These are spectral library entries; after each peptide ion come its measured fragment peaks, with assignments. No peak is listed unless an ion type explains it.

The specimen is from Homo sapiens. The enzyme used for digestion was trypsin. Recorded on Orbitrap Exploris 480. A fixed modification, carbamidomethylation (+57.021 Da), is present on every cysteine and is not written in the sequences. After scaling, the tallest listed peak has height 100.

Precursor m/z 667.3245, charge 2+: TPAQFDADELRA
moz:101.0711, abundance:8, annotation:imm. Q
moz:102.0551, abundance:7, annotation:imm. E
moz:120.0807, abundance:8, annotation:imm. F
moz:171.1128, abundance:32, annotation:a_2
moz:199.1078, abundance:34, annotation:b_2
moz:252.1346, abundance:11, annotation:b_3-H2O
moz:270.1447, abundance:26, annotation:b_3
moz:297.1559, abundance:16, annotation:internal PAQ
moz:359.2414, abundance:15, annotation:y_3
moz:398.2033, abundance:28, annotation:b_4
moz:488.2838, abundance:17, annotation:y_4
moz:523.7498, abundance:9, annotation:y_9-H2O++
moz:545.2720, abundance:7, annotation:b_5
moz:608.2850, abundance:12, annotation:y_11-NH3++
moz:616.7996, abundance:69, annotation:y_11++
moz:658.3195, abundance:18, annotation:parent-H2O++
moz:660.2975, abundance:8, annotation:b_6
moz:674.3493, abundance:30, annotation:y_6
moz:789.3743, abundance:49, annotation:y_7
moz:846.3602, abundance:5, annotation:b_8
moz:936.4429, abundance:100, annotation:y_8
moz:975.4141, abundance:5, annotation:b_9
moz:1047.4778, abundance:13, annotation:y_9-NH3
moz:1064.5007, abundance:45, annotation:y_9
moz:1135.5377, abundance:57, annotation:y_10
How sure: firm, 99%